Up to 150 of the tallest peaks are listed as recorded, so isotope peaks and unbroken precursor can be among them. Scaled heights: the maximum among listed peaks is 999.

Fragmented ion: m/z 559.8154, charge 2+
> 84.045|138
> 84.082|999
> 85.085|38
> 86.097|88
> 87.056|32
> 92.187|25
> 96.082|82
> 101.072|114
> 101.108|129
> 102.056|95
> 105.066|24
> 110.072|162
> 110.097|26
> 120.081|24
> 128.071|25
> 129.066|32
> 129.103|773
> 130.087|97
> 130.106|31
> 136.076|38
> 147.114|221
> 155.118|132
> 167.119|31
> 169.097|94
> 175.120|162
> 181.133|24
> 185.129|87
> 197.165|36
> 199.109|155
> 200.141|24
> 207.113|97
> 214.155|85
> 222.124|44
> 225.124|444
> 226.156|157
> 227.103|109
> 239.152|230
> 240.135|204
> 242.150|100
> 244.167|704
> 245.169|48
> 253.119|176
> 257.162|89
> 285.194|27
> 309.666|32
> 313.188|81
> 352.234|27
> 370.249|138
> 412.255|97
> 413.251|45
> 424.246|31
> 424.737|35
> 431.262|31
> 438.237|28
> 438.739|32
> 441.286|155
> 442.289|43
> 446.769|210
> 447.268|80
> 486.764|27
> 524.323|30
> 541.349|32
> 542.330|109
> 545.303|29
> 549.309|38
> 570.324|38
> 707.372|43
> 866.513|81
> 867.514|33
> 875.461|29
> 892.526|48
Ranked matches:
1. [Delta:H(2)C(2)]-PEPAKSAPAPK (confidence 0.60)
2. something unlisted (confidence 0.40)
Fragment assignments: 147.11 -> y1; 244.17 -> y2; 412.26 -> y4; 242.15 -> y5^2+; 570.32 -> y6; 866.51 -> y9; 253.12 -> b2; 549.31 -> b5; 707.37 -> b7; 875.46 -> b9; 438.24 -> b9^2+; 486.76 -> b10^2+; 129.10 -> y1-18; 130.09 -> y1-17; 226.16 -> y2-18; 309.67 -> b6-18^2+; 96.08 -> a1; 225.12 -> a2; 240.14 -> internal APA; 84.05 -> imm E-18; 84.08 -> imm K-17; 101.11 -> imm K; 102.06 -> imm E; 85.09 -> imm K-17 M+1; 130.11 -> y1-18 M+1; 245.17 -> y2 M+1; 867.51 -> y9 M+1

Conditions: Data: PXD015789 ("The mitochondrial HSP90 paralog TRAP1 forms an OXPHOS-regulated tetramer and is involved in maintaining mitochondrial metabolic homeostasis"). Source species: Homo sapiens. The study maps the interactome of the mitochondrial HSP90 paralog TRAP1 in HEK293T cells to see how its ATPase activity affects binding to mitochondrial proteins. Wild-type TRAP1 and ATPase mutants (low-activity E115A/R402A, hyperactive ΔStrap), plus GST-tagged TRAP1 and GST alone, were used as baits on mitochondrial lysates. Triplicate pull-downs were compared with duplicate controls. Sample conditions: strain: HEK293T; material: mitochondrial lysate pull-down; treatment: bait: TRAP1 wild type. Peptides were produced with trypsin as the protease. Instrument and fragmentation method: Q Exactive, HCD.